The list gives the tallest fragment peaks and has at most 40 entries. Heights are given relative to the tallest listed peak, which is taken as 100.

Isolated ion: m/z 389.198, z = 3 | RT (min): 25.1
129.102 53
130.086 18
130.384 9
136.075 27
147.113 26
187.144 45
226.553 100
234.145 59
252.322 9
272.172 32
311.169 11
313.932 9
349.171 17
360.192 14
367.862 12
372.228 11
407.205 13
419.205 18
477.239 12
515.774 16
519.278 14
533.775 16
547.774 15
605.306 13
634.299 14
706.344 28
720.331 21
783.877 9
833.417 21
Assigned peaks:
ion	m/z
imm(Y)	136.08
y2	272.17
y3	419.21
y8-CH4SO 2+	515.77
y8 2+	547.77
b5	634.30
Proposed sequence: AYRENLM[Oxidation]PR
How sure: 98%
Modified residues: oxidation on M7
Calculated monoisotopic mass: 1164.5710 Da
Share of listed intensity explained: 18%
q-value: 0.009
Source protein: Carbohydrate ABC transporter substrate-binding protein, CUT1 family (Ferpe_1016, H9UC82)
Organism: Fervidobacterium pennivorans

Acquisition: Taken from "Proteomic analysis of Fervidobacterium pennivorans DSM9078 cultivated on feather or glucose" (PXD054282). The material is from Fervidobacterium pennivorans DSM 9078. Recorded for this sample: strain: DSM 9078; genome: CP003260. Protein digestion was performed with trypsin. MS used: Orbitrap Exploris 480.